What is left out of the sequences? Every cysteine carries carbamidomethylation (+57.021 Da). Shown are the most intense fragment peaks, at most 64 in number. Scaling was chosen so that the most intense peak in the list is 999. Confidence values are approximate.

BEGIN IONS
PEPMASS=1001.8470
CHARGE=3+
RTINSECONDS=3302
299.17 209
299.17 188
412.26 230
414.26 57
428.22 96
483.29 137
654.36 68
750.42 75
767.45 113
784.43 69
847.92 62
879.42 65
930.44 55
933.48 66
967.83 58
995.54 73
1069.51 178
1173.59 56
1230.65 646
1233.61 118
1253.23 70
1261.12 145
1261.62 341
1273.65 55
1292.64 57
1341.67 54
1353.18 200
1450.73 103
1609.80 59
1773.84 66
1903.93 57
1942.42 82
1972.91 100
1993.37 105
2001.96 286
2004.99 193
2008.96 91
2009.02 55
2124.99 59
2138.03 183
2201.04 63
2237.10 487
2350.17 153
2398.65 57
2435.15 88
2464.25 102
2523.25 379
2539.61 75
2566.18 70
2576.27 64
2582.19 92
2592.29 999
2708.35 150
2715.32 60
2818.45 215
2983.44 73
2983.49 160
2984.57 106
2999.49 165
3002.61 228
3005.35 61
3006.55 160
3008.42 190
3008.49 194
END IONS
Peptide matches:
1. NALLAGNIVEANEMLGYPYSVSGTVVHGK, probability 90%
Molecular formula: C133H211N35O42S | Explained intensity: 52% | Cleavages seen: 13 of 28 | Organism: Chryseobacterium nematophagum | Precursor neutral mass: 3002.519 Da
Explained peaks: {"y8": 784.43, "y12": 1230.65, "y14": 1450.73, "y16++": 847.92, "y19": 2008.96, "y20": 2138.03, "y20++": 1069.51, "y21": 2237.10, "y22": 2350.17, "y23": 2464.25, "y24++": 1261.12, "y25": 2592.29, "y26++": 1353.18, "y27": 2818.45, "b3": 299.17, "b4": 412.26, "b5": 483.29, "b7": 654.36, "b8": 767.45, "b10": 995.54, "b8-NH3": 750.42, "b13-NH3": 1292.64, "y24++ iso1": 1261.62}

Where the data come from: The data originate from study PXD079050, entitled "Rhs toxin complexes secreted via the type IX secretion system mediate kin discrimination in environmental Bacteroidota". Species: Chryseobacterium nematophagum. Recorded for this sample: material: culture supernatant (secreted proteins); time: overnight culture; extract: TCA precipitation. Protein digestion was performed with trypsin. Recorded on timsTOF HT.